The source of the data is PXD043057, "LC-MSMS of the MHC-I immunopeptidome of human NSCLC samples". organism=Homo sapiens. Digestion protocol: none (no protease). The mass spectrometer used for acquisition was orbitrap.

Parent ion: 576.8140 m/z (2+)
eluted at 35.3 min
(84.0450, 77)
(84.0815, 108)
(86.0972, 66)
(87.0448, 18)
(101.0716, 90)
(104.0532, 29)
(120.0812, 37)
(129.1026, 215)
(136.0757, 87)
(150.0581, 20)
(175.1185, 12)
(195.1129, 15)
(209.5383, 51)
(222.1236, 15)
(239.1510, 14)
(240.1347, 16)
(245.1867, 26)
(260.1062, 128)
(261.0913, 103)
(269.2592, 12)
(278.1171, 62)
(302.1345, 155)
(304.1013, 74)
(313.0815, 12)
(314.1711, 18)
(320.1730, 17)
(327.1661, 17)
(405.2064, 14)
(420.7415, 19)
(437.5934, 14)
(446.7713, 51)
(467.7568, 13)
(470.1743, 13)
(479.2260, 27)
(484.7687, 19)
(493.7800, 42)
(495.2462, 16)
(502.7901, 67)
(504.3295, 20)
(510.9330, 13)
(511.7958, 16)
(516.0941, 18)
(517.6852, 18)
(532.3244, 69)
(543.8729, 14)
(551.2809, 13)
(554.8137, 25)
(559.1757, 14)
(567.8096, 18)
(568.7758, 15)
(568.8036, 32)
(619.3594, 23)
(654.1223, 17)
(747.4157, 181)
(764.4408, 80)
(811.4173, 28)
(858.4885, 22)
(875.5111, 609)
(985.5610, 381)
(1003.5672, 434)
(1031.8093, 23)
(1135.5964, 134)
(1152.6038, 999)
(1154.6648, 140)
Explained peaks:
84.0450 imm. Q-NH3
84.0815 imm. K-NH3
86.0972 imm. L/I
101.0716 imm. Q
104.0532 imm. M
136.0757 imm. Y
150.0581 y1
260.1062 y2-H2O
261.0913 y2-NH3
278.1171 y2
320.1730 b2
493.7800 b8-NH3^2+
504.3295 a4
532.3244 b4
567.8096 precursor-H2O^2+
619.3594 b5
747.4157 b6
858.4885 b7-NH3
875.5111 b7
985.5610 b8-H2O
1003.5672 b8
Possible sequences:
#1 YRIVSQKQM (prob. 99%)
Elemental formula: C50H85N15O14S; Matched intensity: 50%; Backbone bonds with an ion: 6 of 8; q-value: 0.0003; Measured neutral mass: 1151.613 Da; Residues whose order the peaks leave open: Y1-R2, I3-V4